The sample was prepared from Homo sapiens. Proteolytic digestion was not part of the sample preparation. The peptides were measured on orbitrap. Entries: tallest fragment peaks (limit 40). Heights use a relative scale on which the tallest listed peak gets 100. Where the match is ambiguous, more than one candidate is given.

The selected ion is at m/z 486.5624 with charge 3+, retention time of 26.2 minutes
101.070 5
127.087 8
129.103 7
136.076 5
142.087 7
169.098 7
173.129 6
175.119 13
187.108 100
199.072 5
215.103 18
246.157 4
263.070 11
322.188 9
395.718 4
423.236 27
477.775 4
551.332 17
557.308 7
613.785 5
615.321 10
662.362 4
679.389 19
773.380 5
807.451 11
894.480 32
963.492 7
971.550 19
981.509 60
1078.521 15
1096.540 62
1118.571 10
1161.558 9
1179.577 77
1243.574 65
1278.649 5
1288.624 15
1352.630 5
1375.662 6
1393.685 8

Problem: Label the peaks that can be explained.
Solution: 175.119 y1, 322.188 y2, 423.236 y3, 551.332 y4, 679.389 y5, 807.451 y6, 894.480 y7, 981.509 y8, 1096.540 y9, 1243.574 y10, 215.103 b2, 662.362 y5-NH3, 395.718 y6-NH3++, 1078.521 y9-H2O, 1179.577 y10-CH4SO, 1278.649 y11-CH4SO, 187.108 a2, 263.070 internal M[Oxidation]D, 101.070 imm(Q)

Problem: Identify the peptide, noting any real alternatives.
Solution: DVM[Oxidation]DSSQQKTFR (near certain)

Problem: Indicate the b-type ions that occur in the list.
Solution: b2.

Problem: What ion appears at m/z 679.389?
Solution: m/z 679.389, ion y5, the last 5 residues (QKTFR), charge 1+.